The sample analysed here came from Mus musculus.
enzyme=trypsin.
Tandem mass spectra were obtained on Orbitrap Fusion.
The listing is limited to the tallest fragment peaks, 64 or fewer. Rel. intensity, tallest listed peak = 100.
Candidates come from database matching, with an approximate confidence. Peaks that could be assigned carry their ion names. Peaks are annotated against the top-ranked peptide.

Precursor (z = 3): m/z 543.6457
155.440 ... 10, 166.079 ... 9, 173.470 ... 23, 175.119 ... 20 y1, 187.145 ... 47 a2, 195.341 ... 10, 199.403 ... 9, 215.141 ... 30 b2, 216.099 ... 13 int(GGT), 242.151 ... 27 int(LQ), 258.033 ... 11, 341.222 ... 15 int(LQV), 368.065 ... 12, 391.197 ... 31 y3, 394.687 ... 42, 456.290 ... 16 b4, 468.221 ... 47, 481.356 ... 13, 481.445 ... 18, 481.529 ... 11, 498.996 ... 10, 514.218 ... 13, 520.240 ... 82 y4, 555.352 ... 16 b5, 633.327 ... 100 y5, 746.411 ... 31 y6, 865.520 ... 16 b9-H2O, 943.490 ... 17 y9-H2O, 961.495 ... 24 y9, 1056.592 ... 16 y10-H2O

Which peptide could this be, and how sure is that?
TLLQVLGGTLLESER
Match probability: 99%

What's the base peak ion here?
At m/z 633.327 the ion is y5, which denotes the last 5 residues (LESER), charge 1+.

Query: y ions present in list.
y1, y3, y4, y5, y6 and y9.